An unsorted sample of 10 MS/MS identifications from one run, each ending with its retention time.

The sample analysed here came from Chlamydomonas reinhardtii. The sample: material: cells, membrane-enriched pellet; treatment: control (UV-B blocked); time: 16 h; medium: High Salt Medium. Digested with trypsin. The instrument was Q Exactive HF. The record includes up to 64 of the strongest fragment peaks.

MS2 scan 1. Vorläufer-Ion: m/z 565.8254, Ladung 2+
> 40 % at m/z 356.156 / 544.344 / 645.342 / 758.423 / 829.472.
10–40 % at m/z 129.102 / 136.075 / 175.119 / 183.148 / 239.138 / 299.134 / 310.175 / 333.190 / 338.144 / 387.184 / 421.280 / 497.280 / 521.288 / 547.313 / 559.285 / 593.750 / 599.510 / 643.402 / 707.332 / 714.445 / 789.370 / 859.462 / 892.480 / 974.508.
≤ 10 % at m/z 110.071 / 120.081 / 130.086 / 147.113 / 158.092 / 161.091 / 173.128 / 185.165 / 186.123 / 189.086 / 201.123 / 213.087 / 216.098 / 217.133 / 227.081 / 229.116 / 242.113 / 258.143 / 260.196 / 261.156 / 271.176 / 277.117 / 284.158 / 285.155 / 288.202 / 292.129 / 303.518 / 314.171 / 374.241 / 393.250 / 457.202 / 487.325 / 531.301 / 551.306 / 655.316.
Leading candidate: TSIDAVGLNLK
Estimated probability: 0.99
Peak assignments: y1 147.113; y2 260.196; y3 374.241; y4 487.325; y5 544.344; y6 643.402; y7 714.445; y8 829.472; b2 189.086; y1-H2O 129.102; y1-NH3 130.086; b3-H2O 284.158; a2 161.091; int. GLN 285.155; int. SIDA 387.184
RT: 35.5 min

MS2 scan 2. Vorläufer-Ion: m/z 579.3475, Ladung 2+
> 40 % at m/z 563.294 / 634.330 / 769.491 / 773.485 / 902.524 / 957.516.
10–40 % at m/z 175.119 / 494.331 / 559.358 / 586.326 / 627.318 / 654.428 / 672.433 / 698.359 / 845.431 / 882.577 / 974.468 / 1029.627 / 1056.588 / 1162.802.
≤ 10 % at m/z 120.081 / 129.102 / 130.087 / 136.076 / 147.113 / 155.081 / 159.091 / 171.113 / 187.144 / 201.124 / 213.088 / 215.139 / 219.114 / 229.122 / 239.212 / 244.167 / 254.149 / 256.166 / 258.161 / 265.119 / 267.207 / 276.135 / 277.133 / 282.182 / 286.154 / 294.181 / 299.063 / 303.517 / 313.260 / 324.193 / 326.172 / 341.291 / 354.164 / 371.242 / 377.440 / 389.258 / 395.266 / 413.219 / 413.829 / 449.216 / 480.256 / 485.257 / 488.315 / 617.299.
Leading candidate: AALETLAVTLR
Estimated probability: 0.99
Peak assignments: y1 175.119; y4 488.315; y5 559.358; y6 672.433; y7 773.485; y8 902.524; b3 256.166; y3-H2O 371.242; y6-H2O 654.428
Likely also present: IAEFAFAYAR (2+, m/z 579.80): y4 480.256; y5 627.318; y6 698.359; y7 845.431; y8 974.468
RT: 50.9 min

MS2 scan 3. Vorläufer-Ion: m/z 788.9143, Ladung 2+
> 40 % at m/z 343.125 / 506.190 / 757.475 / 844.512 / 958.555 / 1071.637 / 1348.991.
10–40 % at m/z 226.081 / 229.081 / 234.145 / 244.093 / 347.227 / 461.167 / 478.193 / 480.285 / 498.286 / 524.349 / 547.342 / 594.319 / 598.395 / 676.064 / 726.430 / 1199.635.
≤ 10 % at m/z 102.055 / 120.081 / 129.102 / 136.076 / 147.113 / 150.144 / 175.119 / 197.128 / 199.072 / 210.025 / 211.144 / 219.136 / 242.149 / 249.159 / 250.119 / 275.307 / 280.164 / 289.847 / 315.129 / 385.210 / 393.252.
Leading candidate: [+42.0106]-GENYLNSPISLISK
Estimated probability: 0.99
Peak assignments: y1 147.113; y2 234.145; y3 347.227; y5 547.342; y7 757.475; y8 844.512; y9 958.555; y10 1071.637; b2 229.081; b3 343.125; b4 506.190; y1-H2O 129.102; a3 315.129; a4 478.193; int. PI 211.144; int. EN-H2O 226.081; int. EN 244.093; int. SPIS 385.210; E immonium 102.055; Y immonium 136.076
RT: 82.1 min

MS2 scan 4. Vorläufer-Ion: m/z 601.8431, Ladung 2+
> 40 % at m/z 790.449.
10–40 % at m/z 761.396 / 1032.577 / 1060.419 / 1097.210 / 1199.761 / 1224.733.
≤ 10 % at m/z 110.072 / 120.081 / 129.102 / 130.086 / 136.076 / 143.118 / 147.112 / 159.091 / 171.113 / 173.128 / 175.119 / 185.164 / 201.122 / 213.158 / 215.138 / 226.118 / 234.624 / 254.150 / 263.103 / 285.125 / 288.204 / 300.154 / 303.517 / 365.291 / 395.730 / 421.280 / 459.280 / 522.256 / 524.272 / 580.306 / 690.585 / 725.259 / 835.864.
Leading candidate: VAELPIELYR
Estimated probability: 0.98
Peak assignments: y1 175.119; y4 580.306; y6 790.449; y6++ 395.730; y8 1032.577; b2 171.113; b3 300.154; a2 143.118; Y immonium 136.076
RT: 56.8 min

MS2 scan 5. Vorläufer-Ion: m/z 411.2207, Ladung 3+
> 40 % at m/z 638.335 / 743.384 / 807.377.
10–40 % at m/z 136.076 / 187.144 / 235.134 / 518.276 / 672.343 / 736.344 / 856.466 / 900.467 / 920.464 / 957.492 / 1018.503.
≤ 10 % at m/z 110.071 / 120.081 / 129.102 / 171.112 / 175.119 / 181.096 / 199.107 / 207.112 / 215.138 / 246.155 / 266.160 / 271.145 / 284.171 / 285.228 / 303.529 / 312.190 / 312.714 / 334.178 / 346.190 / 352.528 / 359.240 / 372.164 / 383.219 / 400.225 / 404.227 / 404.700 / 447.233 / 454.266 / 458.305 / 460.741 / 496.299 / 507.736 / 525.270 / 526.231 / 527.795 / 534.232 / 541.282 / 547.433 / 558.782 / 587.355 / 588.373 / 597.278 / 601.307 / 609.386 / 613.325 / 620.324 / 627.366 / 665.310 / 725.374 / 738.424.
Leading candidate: IPTIAAM[+15.9949]AYHK
Estimated probability: 0.99
Peak assignments: y2 284.171; y3 447.233; y4 518.276; y5 665.310; y6 736.344; y7 807.377; y8 920.464; y8++ 460.741; b3 312.190; y1-H2O 129.102; y2-H2O 266.160; y5-CH4SO 601.307; y6-CH4SO 672.343; y7-CH4SO 743.384; y8-CH4SO 856.466; int. AYH 372.164; int. PTIAA 454.266; H immonium 110.071; Y immonium 136.076
Likely also present: YAVYVPHTAGR (3+, m/z 411.89): y1 175.119; b3 334.178; y4 404.227; y5 541.282; y6 638.335; y8 900.467
RT: 15.5 min

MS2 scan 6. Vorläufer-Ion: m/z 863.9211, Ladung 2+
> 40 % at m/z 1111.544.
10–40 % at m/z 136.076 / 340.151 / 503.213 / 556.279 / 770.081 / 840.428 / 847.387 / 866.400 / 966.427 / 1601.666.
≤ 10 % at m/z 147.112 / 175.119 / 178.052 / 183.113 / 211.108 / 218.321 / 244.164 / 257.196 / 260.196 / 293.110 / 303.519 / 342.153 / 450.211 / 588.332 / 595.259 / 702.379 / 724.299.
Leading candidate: [-17.0265]-QVEYISANHNAEQLK
Estimated probability: 0.99
Peak assignments: y1 147.112; y2 260.196; y5 588.332; y6 702.379; y10 1111.544; y10++ 556.279; b2 211.108; b3 340.151; b4 503.213; a2 183.113; int. EY 293.110; Y immonium 136.076
RT: 27.3 min

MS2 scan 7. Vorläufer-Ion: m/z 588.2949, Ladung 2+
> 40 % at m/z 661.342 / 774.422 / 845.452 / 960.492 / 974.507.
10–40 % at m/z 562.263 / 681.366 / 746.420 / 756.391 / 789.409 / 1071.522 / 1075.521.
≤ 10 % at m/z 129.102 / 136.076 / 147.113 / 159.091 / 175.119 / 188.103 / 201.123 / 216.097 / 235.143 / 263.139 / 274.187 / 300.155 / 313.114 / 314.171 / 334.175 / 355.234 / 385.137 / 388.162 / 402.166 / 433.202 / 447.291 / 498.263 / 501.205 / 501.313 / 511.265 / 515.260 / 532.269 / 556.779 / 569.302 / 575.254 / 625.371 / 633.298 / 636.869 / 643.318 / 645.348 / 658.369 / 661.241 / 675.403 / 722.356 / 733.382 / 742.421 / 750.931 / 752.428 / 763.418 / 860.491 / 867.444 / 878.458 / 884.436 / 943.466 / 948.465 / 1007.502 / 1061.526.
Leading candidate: NTDAIC[+57.0215]QVVR
Estimated probability: 0.99
Peak assignments: y1 175.119; y2 274.187; y4 501.313; y5 661.342; y6 774.422; y8 960.492; b2 216.097; b4 402.166; y8-NH3 943.466; b3-H2O 313.114; b4-NH3 385.137; a2 188.103; int. DAI 300.155; int. C[+57.0215]QV 388.162
RT: 17.2 min

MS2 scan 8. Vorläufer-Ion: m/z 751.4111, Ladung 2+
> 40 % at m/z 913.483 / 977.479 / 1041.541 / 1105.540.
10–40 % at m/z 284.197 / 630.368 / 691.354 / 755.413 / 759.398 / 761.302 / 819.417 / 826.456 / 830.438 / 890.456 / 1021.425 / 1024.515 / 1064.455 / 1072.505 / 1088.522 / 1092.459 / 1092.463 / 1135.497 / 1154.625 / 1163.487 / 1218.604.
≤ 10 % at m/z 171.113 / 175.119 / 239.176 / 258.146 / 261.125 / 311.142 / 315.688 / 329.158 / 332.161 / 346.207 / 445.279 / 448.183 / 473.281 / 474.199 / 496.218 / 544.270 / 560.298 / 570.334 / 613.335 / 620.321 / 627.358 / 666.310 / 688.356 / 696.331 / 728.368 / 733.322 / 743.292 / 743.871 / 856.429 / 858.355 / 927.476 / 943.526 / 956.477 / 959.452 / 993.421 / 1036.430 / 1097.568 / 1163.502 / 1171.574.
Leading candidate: VALIQSAQAM[+15.9949]GIQR
Estimated probability: 0.99
Peak assignments: y1 175.119; y4 473.281; y5 620.321; y6 691.354; y7 819.417; y8 890.456; y9 977.479; y10 1105.540; y11 1218.604; b2 171.113; b3 284.197; y6-CH4SO 627.358; y7-CH4SO 755.413; y8-CH4SO 826.456; y9-CH4SO 913.483; y10-CH4SO 1041.541; y10-NH3 1088.522; y10-H2O++ 544.270; y11-CH4SO 1154.625
Likely also present: ADRDESSPYAAM[+15.9949]LAAQDVAQK (3+, m/z 751.69): y3 346.207; y4 445.279; y7 759.398; b7 761.302; y8 830.438; b8 858.355; y9 943.526; b9 1021.425; b10 1092.459; b11 1163.502
RT: 22.7 min

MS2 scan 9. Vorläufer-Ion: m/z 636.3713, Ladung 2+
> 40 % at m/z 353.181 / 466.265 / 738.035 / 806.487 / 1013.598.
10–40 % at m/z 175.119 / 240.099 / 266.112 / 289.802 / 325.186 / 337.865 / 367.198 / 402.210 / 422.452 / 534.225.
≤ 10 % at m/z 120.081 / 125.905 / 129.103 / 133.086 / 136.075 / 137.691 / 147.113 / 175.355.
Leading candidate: [-17.0265]-QQLLVQLVGYK
Estimated probability: 0.99
Peak assignments: y1 147.113; y3 367.198; b2 240.099; b3 353.181; b4 466.265; b7 806.487; y1-H2O 129.103; a3 325.186; Y immonium 136.075
RT: 91.8 min

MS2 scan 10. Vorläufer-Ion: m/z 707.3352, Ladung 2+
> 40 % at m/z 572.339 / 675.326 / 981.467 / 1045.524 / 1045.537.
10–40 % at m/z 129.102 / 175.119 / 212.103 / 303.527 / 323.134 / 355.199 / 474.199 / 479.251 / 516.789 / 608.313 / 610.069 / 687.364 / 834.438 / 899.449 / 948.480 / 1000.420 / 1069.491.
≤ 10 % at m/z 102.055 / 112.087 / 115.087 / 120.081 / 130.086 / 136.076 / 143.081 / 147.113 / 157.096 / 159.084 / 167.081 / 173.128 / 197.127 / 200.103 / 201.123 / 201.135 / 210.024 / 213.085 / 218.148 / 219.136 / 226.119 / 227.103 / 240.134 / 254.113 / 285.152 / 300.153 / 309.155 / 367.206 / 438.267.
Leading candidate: [-17.0265]-QAADPNFDPEKAK
Estimated probability: 0.99
Peak assignments: y1 147.113; y2 218.148; y5 572.339; y6 687.364; y7 834.438; y8 948.480; y9 1045.537; b3 254.113; y1-H2O 129.102; y1-NH3 130.086; y2-NH3 201.123; a3 226.119; int. PEK 355.199; int. DPNF 474.199; E immonium 102.055; F immonium 120.081
RT: 16.4 min